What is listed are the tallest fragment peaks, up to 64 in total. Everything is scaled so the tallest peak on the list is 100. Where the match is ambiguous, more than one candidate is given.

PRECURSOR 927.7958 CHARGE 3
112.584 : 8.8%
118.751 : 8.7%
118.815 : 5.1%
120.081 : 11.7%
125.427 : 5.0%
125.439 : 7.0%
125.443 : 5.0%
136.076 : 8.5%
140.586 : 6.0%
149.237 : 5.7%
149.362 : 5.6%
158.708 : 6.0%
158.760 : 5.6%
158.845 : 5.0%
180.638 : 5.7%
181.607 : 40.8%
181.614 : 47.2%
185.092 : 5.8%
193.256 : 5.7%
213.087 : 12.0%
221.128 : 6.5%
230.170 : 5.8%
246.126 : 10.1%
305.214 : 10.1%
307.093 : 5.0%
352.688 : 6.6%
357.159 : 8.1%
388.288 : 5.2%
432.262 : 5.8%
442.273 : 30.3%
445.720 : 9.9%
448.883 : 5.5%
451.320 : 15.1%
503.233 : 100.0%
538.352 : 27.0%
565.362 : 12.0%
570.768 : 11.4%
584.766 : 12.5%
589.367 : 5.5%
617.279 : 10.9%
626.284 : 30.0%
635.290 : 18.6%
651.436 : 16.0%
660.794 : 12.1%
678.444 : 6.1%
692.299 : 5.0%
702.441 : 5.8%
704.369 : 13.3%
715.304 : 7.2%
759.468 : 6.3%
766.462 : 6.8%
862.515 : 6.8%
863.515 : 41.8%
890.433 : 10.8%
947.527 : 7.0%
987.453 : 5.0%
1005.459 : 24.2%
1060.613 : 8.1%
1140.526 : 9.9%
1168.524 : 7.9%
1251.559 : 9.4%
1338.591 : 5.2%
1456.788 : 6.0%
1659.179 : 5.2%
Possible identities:
1. [TMTpro]-HFDGEDYTC[Carbamidomethyl]ITFQPDLSK[TMTpro] | 99%
Modifications: a TMTpro tag on the N-terminus, carbamidomethylation on C9 and a TMTpro tag on K18 | Formula: C112[13C]14H187N25[15N]4O39S | Explained intensity: 58% | From protein: DNA topoisomerase 2-beta (TOP2B, Q02880) | Location: 229-246 | Taxon: Homo sapiens | Observed mass: 2780.366 Da | Order not fixed by the main ion series: F2-D3, G4-E5, I10-Q13
Fragment matches: y1 = 451.320; y2 = 538.352; y3 = 651.436; y4 = 766.462; y5 = 863.515; y5^2 = 432.262; b1 = 442.273; b3 = 704.369; b3^2 = 352.688; b5 = 890.433; b5^2 = 445.720; b6 = 1005.459; b6^2 = 503.233; b7 = 1168.524; b7^2 = 584.766; b8^2 = 635.290; b9^2 = 715.304; b6-H2O = 987.453; b8-H2O = 1251.559; b8-H2O^2 = 626.284; a7 = 1140.526; internal PD-CO = 185.092; internal PD = 213.087; Imm-F = 120.081; Imm-Y = 136.076; tag ion = 305.214

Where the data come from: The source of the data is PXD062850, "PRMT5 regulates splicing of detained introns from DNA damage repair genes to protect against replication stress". The origin of the sample is Homo sapiens. Conditions of this sample: material: Merkel cell carcinoma cells. Digestion protease: trypsin. The spectra come from Orbitrap Eclipse, and fragmentation was by HCD.